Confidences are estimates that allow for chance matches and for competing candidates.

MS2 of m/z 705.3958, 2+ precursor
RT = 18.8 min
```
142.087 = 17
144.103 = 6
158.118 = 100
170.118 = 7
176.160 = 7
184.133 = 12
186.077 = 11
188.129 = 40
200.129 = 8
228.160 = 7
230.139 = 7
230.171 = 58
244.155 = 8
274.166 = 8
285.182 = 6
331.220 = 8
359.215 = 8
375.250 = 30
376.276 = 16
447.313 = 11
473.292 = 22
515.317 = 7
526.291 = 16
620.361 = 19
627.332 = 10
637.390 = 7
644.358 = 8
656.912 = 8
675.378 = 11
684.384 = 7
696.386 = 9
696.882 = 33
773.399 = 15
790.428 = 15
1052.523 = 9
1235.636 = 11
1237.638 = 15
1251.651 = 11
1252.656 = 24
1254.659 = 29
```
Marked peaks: 376.276 -> y1 | 447.313 -> y2 | 637.390 -> y3 | 526.291 -> y6 2+ | 359.215 -> b1 | 515.317 -> b2 | 644.358 -> b3 | 773.399 -> b4 | 620.361 -> y3-NH3 | 627.332 -> b3-NH3 | 331.220 -> a1 | 696.386 -> parent-H2O 2+ | 696.882 -> parent-NH3 2+ | 230.171 -> whole tag
Proposed peptides:
#1 [+229.1629]-EREEW[+3.9949]AK[+229.1629], fairly high, 90%
Modifications: a TMT 6/10/11-plex tag on the N-terminus, oxidation to kynurenine on W5 and a TMT 6/10/11-plex tag on K7
Formula: C56[13C]8H102N14[15N]2O19
Calculated monoisotopic mass: 1408.7716 Da
Matched intensity: 34%
Backbone bonds with an ion: 6 of 6
From protein: Cytochrome b-c1 complex subunit 7 (Uqcrb, Q9D855)
Residues: 104-110
Neutral mass: 1408.777 Da
Order not fixed by the main ion series: none

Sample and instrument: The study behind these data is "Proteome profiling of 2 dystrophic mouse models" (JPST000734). Sample: Mus musculus. Recorded for this sample: strain: C57BL/6 background; material: tibialis anterior muscle; health: mixed: healthy and Duchenne muscular dystrophy models; time: 80 weeks of age; multiplexed genotypes: wild type, mdx, mdx52 (3 mice each); fraction: IEF fraction 66. For digestion, trypsin was used. Mass spectrometer Q Exactive, fragmentation HCD.